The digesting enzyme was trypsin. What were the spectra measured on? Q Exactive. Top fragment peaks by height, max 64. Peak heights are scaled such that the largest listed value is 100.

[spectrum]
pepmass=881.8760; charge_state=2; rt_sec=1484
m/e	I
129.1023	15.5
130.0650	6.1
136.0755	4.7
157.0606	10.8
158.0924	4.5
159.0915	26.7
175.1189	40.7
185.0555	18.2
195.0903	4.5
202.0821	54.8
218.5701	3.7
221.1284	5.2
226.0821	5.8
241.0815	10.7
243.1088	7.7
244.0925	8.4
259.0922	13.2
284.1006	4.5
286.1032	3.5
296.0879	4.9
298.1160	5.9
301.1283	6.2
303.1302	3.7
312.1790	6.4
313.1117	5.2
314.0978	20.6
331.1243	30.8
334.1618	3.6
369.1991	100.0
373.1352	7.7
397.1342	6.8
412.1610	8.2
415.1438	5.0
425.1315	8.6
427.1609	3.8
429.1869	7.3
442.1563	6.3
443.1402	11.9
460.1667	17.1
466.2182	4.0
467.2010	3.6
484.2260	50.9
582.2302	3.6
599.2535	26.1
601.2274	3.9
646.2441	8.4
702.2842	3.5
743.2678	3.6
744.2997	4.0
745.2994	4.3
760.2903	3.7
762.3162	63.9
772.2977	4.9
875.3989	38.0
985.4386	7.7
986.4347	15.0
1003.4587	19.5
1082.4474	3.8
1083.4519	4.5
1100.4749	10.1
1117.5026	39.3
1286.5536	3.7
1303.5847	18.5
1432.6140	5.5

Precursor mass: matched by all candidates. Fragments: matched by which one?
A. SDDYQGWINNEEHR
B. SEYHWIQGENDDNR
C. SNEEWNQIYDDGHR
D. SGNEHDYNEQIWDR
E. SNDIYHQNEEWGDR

Selected: C, SNEEWNQIYDDGHR. Matched b and y fragment ions: 2 for A, 2 for B, 16 for C, 1 for D and 2 for E.

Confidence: 99%
Marked peaks: 136.0755 (Imm-Y), 158.0924 (y1-17), 159.0915 (Imm-W), 175.1189 (y1), 185.0555 (b2-17), 202.0821 (b2), 226.0821 (internal NE-18), 241.0815 (internal EE-18), 243.1088 (internal NQ), 244.0925 (internal NE), 259.0922 (internal EE), 301.1283 (internal WN), 303.1302 (a3), 312.1790 (y2), 313.1117 (b3-18), 314.0978 (b3-17), 331.1243 (b3), 369.1991 (y3), 373.1352 (internal NEE), 429.1869 (internal WNQ), 442.1563 (b4-18), 443.1402 (b4-17), 460.1667 (b4), 466.2182 (y4-18), 467.2010 (y4-17), 484.2260 (y4), 582.2302 (y5-17), 599.2535 (y5), 646.2441 (b5), 743.2678 (b6-17), 744.2997 (y6-18), 760.2903 (b6), 762.3162 (y6), 875.3989 (y7), 986.4347 (y8-17), 1003.4587 (y8), 1100.4749 (y9-17), 1117.5026 (y9), 1286.5536 (y10-17), 1303.5847 (y10), 1432.6140 (y11)